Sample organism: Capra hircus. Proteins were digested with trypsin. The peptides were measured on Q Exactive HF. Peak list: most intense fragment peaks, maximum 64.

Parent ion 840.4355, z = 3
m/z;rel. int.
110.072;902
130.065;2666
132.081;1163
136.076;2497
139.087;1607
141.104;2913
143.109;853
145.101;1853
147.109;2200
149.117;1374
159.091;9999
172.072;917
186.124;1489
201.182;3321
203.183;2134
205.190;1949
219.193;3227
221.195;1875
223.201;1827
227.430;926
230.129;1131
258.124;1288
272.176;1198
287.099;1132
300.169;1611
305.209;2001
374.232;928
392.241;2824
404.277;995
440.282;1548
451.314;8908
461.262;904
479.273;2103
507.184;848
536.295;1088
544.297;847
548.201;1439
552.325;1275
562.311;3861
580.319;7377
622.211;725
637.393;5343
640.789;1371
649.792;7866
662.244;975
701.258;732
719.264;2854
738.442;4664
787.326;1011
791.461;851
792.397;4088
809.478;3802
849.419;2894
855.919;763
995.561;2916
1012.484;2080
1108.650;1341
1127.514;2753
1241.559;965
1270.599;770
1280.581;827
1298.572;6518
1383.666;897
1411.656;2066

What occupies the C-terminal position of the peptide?
Lysine, i.e. K.

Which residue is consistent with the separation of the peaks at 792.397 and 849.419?
The gap is 57.022, which matches glycine (G), residue mass 57.021.

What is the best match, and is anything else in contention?
1) (+304.21)-SSTPN(+0.98)GYDNGIIWATWK(+304.21), 98%

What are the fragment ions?
Imm-Y	136.076
Imm-W	159.091
internal-NG	172.072
internal-WA-CO	230.129
internal-WA	258.124
internal-IW-CO	272.176
internal-DNG	287.099
internal-IW	300.169
cleaved tag	305.209
b1	392.241
y1	451.314
b2-H2O	461.262
b2	479.273
a3	552.325
b3-H2O	562.311
b3	580.319
y2	637.393
y3	738.442
y4-H2O	791.461
b5	792.397
y4	809.478
b6	849.419
y5	995.561
b7	1012.484
y6	1108.650
b8	1127.514
b9	1241.559
b10-H2O	1280.581
b10	1298.572
a11	1383.666
b11	1411.656

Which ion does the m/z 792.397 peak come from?
Ion: b5. m/z: 792.397. Corresponds to the first 5 residues (SSTPN), charge 1+.